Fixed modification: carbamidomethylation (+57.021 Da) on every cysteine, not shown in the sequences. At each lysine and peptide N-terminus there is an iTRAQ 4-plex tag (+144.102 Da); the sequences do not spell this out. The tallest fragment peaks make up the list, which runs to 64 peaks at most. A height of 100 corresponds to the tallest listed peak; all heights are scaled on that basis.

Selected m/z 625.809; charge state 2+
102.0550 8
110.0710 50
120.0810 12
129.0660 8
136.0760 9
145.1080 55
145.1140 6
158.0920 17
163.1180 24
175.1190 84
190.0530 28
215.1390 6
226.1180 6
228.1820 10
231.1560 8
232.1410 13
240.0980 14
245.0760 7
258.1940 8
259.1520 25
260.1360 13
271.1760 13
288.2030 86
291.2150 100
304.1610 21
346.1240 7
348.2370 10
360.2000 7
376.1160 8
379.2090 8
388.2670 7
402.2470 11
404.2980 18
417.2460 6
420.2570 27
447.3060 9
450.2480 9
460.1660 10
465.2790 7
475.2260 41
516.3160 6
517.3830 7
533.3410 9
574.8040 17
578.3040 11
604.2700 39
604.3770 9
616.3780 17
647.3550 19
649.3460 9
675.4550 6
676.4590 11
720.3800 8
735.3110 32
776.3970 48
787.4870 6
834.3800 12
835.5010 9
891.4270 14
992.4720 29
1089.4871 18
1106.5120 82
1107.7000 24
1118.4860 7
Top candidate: NTDEMVELR
Conf.: 99%
Alternatives: none
Mods: only the fixed ones; Share of listed intensity explained: 45%; Bonds covered: 8 of 8; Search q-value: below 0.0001; Protein: Heterogeneous nuclear ribonucleoprotein K (Hnrnpk, P61979); Precursor neutral mass: 1249.603 Da; Order not shown by the fragments: none
Peak labels: 175.1190 = y1+; 288.2030 = y2+; 417.2460 = y3+; 516.3160 = y4+; 647.3550 = y5+; 776.3970 = y6+; 891.4270 = y7+; 992.4720 = y8+; 259.1520 = b1+; 360.2000 = b2+; 475.2260 = b3+; 604.2700 = b4+; 735.3110 = b5+; 834.3800 = b6+; 158.0920 = y1-NH3+; 271.1760 = y2-NH3+; 231.1560 = a1+; 346.1240 = int TDE; 376.1160 = int DEM; 102.0550 = E immonium; 145.1080 = whole tag

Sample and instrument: Material from Mus musculus was analysed. Sample conditions: material: sperm; itraq mix: Cmtm4 knockout and wild type. The peptides result from digestion with trypsin. MS instrument: Q Exactive.